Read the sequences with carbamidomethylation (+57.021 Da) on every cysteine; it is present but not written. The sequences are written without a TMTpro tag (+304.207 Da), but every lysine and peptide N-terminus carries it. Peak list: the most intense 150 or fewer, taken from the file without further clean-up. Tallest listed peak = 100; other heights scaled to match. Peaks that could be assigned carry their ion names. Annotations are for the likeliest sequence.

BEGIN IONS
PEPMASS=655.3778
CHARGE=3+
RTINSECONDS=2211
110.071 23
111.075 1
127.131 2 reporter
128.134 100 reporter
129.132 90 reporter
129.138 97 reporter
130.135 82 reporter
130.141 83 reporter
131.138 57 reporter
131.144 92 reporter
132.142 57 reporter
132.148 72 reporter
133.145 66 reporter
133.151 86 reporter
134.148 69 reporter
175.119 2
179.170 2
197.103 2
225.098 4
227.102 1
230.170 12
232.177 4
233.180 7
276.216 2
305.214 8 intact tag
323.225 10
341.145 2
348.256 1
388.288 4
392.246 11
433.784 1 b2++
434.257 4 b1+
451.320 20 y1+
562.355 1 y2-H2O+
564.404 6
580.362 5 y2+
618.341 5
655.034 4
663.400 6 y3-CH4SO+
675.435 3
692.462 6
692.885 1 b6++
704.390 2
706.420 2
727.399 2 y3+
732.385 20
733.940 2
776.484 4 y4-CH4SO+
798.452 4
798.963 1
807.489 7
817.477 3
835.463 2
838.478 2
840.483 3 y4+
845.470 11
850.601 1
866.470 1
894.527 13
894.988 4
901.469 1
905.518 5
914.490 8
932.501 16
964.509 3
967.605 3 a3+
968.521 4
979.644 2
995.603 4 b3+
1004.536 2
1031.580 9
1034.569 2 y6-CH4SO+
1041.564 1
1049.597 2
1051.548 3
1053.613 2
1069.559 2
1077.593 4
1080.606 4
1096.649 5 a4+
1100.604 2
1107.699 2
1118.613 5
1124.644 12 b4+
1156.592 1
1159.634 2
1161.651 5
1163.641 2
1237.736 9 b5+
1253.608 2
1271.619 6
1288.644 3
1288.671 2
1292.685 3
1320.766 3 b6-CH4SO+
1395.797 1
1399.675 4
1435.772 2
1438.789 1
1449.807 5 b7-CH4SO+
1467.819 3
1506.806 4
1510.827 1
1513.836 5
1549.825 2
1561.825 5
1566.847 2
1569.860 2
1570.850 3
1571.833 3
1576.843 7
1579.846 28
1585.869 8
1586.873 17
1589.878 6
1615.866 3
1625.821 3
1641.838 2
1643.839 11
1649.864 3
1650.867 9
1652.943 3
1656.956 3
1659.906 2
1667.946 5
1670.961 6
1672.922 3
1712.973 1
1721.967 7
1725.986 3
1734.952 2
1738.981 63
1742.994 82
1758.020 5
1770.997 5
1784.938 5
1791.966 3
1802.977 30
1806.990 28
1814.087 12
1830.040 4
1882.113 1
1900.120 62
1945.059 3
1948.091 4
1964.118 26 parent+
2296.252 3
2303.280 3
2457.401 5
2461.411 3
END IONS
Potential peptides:
* EKEELM(ox)EK (90%)
Modified residues: oxidation on M6 | Precursor error: -0.1 ppm | Explained intensity: 58% | Cleavages seen: 7 of 7 | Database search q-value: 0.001 | Taxon: Rattus norvegicus | Neutral mass: 1963.112 Da | Order taken from the database: none
Further peaks fit a co-eluting peptide: SPENISHSDQLK (3+), giving y2+ 564.40, b3+ 618.34, y3+ 692.46, b4+ 732.39, y4+ 807.49, b5+ 845.47, y5+ 894.53, b6+ 932.50, y6+ 1031.58, b7+ 1069.56, y7+ 1118.61, b8+ 1156.59, b9+ 1271.62, b10+ 1399.68, y11+ 1571.83

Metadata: Derived from Rattus norvegicus. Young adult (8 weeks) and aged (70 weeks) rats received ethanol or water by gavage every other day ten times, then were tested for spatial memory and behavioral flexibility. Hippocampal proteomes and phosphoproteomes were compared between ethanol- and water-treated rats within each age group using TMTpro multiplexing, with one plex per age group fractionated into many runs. The sample: material: hippocampus; time: aged (70 weeks old at start); tmt mix: ethanol gavage and water gavage rats; fraction: 20. The protease here was trypsin. Acquisition was done on Q Exactive HF.